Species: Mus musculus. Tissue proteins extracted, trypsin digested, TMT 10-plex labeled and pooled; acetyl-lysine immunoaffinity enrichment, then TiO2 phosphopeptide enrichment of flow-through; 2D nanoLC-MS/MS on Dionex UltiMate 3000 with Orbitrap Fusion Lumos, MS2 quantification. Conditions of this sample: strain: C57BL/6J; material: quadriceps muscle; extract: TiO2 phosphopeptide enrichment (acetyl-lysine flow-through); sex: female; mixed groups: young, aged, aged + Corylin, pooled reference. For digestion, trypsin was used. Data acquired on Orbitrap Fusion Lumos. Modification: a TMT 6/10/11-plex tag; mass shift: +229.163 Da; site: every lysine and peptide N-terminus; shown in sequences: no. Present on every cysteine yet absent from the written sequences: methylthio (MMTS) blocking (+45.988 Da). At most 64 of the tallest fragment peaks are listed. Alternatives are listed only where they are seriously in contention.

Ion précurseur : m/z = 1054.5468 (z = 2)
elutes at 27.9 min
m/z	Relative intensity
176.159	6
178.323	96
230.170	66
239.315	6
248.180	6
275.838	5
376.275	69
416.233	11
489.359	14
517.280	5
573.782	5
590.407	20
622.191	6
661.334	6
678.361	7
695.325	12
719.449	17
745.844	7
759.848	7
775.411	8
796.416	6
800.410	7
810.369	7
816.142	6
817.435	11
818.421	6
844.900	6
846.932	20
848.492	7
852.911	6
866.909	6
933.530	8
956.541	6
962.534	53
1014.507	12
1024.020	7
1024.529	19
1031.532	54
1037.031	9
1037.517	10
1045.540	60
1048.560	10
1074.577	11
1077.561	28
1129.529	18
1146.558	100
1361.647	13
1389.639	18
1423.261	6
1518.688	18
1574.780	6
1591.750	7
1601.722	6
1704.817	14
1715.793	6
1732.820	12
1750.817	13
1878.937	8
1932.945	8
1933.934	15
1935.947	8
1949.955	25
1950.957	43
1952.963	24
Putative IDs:
* GETSGRVDDNEETIK [0.99]
Modified residues: only the fixed ones; Molecular formula: C81[13C]8H148N22[15N]2O34; Monoisotopic mass: 2107.0799 Da; Intensity explained: 64%; Backbone bonds with an ion: 11 of 14; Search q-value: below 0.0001; Protein: Adenylate kinase isoenzyme 1 (Ak1, Q9R0Y5); Position in protein: 133-147; Organism: Mus musculus; Precursor neutral mass: 2107.079 Da
Peak identities: 230.170: whole tag, 376.275: y1, 416.233: b2, 489.359: y2, 517.280: b3, 573.782: b9²⁺, 590.407: y3, 661.334: b5, 695.325: b11²⁺, 719.449: y4, 759.848: b12²⁺, 796.416: y12²⁺, 800.410: b6-NH3, 810.369: b13²⁺, 817.435: b6, 846.932: y13²⁺, 848.492: y5, 866.909: b14²⁺, 962.534: y6, 1014.507: b8-NH3, 1031.532: b8, 1045.540: precursor-H2O²⁺, 1077.561: y7, 1129.529: b9-NH3, 1146.558: b9, 1361.647: a11, 1389.639: b11, 1518.688: b12, 1574.780: y12-NH3, 1601.722: b13-H2O, 1704.817: a14, 1715.793: b14-NH3, 1732.820: b14